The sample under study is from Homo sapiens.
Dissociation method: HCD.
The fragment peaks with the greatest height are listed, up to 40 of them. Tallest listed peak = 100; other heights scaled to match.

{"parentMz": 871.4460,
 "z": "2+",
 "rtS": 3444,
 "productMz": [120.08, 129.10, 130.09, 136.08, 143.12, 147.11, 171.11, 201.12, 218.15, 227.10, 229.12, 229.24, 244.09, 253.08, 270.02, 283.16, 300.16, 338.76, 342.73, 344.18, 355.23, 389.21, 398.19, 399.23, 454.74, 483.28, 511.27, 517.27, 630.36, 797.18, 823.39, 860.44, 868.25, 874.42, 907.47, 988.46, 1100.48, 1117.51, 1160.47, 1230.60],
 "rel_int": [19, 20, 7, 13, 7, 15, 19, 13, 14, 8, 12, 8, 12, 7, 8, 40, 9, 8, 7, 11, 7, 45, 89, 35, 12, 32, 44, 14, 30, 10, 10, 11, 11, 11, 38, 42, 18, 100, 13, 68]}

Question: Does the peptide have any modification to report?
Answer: No, nothing to report.

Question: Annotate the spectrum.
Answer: 147.11 is y1+; 218.15 is y2+; 389.21 is y4+; 517.27 is y5+; 630.36 is y6+; 874.42 is y8+; 988.46 is y9+; 1117.51 is y10+; 1230.60 is y11+; 171.11 is b2+; 399.23 is b4+; 129.10 is y1-H2O+; 130.09 is y1-NH3+; 201.12 is y2-NH3+; 1100.48 is y10-NH3+; 143.12 is a2+; 229.12 is internal-LD; 244.09 is internal-EN

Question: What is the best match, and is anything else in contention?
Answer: {"AVLDIIENEDLQGNAK": "90%"}

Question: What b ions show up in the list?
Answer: b2 and b4.

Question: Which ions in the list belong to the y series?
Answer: y1, y2, y4, y5, y6, y8, y9, y10 and y11.

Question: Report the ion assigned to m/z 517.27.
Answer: m/z 517.27 = y5+; the last 5 residues (QGNAK), charge 1+.

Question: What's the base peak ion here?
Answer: The annotation at m/z 1117.51 is y10+, which stands for the last 10 residues (ENEDLQGNAK), charge 1+.